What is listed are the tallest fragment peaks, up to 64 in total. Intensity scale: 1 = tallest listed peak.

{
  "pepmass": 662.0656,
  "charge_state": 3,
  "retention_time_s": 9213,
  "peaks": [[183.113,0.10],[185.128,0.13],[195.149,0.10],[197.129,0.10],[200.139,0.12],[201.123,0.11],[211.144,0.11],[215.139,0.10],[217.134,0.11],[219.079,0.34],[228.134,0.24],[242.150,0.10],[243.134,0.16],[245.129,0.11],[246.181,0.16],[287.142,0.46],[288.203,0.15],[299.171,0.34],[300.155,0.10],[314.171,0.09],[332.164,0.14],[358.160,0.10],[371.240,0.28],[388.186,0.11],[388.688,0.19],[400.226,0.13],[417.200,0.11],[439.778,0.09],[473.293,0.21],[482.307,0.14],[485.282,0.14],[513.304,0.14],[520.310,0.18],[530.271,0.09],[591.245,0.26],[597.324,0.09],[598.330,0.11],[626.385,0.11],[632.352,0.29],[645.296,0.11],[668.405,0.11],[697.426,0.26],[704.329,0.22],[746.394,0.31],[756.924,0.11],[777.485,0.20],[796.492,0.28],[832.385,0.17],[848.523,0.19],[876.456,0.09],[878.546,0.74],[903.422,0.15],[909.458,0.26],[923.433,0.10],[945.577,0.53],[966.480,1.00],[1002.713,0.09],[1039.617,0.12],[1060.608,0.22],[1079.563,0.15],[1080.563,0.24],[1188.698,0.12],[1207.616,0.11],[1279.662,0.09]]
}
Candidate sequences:
* KALAEIAVKDPAAFSLIVK 0.99
Theoretical neutral mass: 1983.1768 Da | Precursor error: -0.9 ppm | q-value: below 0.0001 | Protein: Large ribosomal subunit protein bL20 (rplT, Q8KAM7) | Residues: 93-111 | Organism: Chlorobaculum tepidum
Peaks accounted for:
b2-NH3 183.11
b2 200.14
y2 246.18
int. LAE 314.17
y9^2+ 473.29
b5 513.30
b10^2+ 520.31
b6 626.39
b7 697.43
b15^2+ 756.92
y7 777.49
b8 796.49
y8 848.52
y9 945.58
b10 1039.62
y10 1060.61
y11 1188.70

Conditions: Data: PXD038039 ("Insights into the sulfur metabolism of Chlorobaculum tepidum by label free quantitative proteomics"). The specimen is from Chlorobaculum tepidum TLS. Recorded for this sample: material: whole cell lysate; time: 40 hours post incubation. Digested with trypsin. Acquired with HCD fragmentation.